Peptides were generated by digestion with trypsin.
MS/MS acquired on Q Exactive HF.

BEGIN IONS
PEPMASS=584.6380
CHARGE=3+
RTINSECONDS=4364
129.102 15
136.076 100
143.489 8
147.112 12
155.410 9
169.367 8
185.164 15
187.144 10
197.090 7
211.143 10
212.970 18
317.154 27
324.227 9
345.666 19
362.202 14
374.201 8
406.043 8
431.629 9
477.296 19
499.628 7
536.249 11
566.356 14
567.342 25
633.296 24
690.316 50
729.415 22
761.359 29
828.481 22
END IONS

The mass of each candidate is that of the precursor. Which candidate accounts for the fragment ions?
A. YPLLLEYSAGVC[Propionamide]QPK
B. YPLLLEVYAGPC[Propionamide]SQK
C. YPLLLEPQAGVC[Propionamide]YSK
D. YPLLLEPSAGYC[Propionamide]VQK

B; YPLLLEVYAGPC[Propionamide]SQK.

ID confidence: 99%
Explained peaks: 136.076 (imm. Y) | 690.316 (y6) | 761.359 (y7) | 317.154 (y5++) | 633.296 (y5) | 828.481 (b7) | 729.415 (b6) | 345.666 (y6++) | 129.102 (y1-H2O) | 362.202 (y3) | 566.356 (internal PLLLE) | 147.112 (y1) | 536.249 (y4) | 211.143 (internal PL) | 324.227 (internal PLL) | 374.201 (b3)